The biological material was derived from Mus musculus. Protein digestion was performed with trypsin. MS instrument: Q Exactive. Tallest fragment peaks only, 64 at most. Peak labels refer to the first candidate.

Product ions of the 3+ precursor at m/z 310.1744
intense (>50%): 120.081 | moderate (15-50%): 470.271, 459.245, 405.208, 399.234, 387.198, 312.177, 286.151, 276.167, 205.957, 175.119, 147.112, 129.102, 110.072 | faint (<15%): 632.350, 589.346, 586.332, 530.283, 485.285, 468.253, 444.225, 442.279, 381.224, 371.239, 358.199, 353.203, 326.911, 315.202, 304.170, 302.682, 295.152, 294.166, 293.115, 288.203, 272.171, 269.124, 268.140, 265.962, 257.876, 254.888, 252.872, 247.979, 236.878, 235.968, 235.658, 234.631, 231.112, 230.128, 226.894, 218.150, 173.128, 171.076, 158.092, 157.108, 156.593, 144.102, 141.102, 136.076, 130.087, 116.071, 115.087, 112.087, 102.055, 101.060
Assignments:
m/z 175.12: y1 +R
m/z 312.18: y2 +H
m/z 156.59: y2++
m/z 459.25: y3 +F
m/z 230.13: y3++
m/z 530.28: y4 +A
m/z 286.15: b2 +ER
m/z 399.23: b3 +L
m/z 470.27: b4 +A
m/z 157.11: y1-H2O
m/z 158.09: y1-NH3
m/z 294.17: y2-H2O
m/z 295.15: y2-NH3
m/z 268.14: b2-H2O
m/z 269.12: b2-NH3
m/z 381.22: b3-H2O
m/z 102.06: a1
m/z 371.24: a3
m/z 442.28: a4
m/z 304.17: precursor-H2O+++
m/z 110.07: immonium H
m/z 112.09: immonium R-NH3
m/z 120.08: immonium F
Candidate: ERLAFHR (very high)
Mass error: -2.7 ppm | Bonds covered: 5 of 6 | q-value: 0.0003 | Protein's organism: Mus musculus | Observed mass: 927.501 Da | Stretches of unproven order: E1-R2